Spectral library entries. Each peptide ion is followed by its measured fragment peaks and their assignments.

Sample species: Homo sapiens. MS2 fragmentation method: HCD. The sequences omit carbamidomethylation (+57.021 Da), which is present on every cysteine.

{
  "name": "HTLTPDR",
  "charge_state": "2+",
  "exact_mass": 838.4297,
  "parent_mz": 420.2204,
  "mz_array": [110.0712,116.0706,138.0659,149.0229,156.0763,157.1081,158.0922,166.0970,175.1183,187.1442,193.1077,194.0921,195.0869,211.1182,213.0861,221.1026,230.1126,239.1127,273.1180,290.1612,306.1910,316.1767,325.6656,327.1633,334.1862,352.1964,370.1710,387.1963,389.2007,402.7021,411.2154,417.2233,435.2333,444.2177,488.2448,557.3018,583.3175,601.3275,647.3130,658.3489,668.3326,684.3618,694.3520,702.3751,712.3594,848.3098],
  "intensity_array": [1000,15,16,76,12,14,19,84,515,12,33,31,112,41,37,21,34,261,16,71,36,36,11,17,15,11,182,98,37,37,454,39,51,17,126,53,61,332,75,54,93,36,32,406,425,12],
  "assignment": ["H immonium","","","","","y1-H2O+","y1-NH3+","","y1+","","","","","a2+","internal PD","b2-H2O+","","b2+","y2-NH3+","","","","","","b3-H2O+","b3+","y3-NH3+","y3+","","","precursor-H2O++","","b4-H2O+","","y4+","","y5-H2O+","y5+","b6-H2O+","","","y6-H2O+","","y6+","",""]
}
Posterior probability: 0.99

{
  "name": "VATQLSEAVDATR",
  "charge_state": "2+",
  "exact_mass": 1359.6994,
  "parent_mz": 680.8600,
  "mz_array": [110.0725,119.0829,143.1190,155.0941,166.0625,171.1143,173.0940,175.1205,195.0782,212.1047,230.1152,234.1250,249.1001,251.1525,266.1274,271.1796,272.1629,283.1429,301.1530,317.1300,347.2065,350.9856,352.9820,379.2112,382.2114,385.1933,397.1660,413.1895,414.2383,430.2153,447.2779,462.2356,482.1861,483.2623,510.2503,524.3073,536.2787,539.2829,549.3233,550.2518,552.3008,561.3057,562.3011,567.2756,569.3301,587.3043,595.2702,595.8090,604.3666,613.8108,632.3420,635.3348,652.3654,662.3489,663.3397,671.8593,743.3770,761.3846,831.4138,848.4166,961.5026,1072.5400,1089.5712,1190.6135],
  "intensity_array": [193,29,100,33,29,145,30,44,28,72,288,45,33,321,228,37,45,76,74,75,147,445,251,243,115,37,38,70,70,108,72,141,93,30,38,75,78,107,135,34,163,132,29,413,160,39,33,32,38,32,258,141,296,104,212,44,33,206,29,1000,608,36,143,134],
  "assignment": ["","","a2+","","","b2+","internal AT","y1+","","internal TQ-H2O","internal TQ","","","","","","b3+","internal ATQ-H2O","internal ATQ","","y3+","","","","b4-H2O+","","","","internal ATQL","","","y4+","","","","","y10-H2O++","","","","","y5+","","","","","","y11++","","","y6+","","","","","precursor-H2O++","y7-H2O+","y7+","","y8+","y9+","y10-NH3+","y10+","y11+"]
}
Posterior probability: 0.99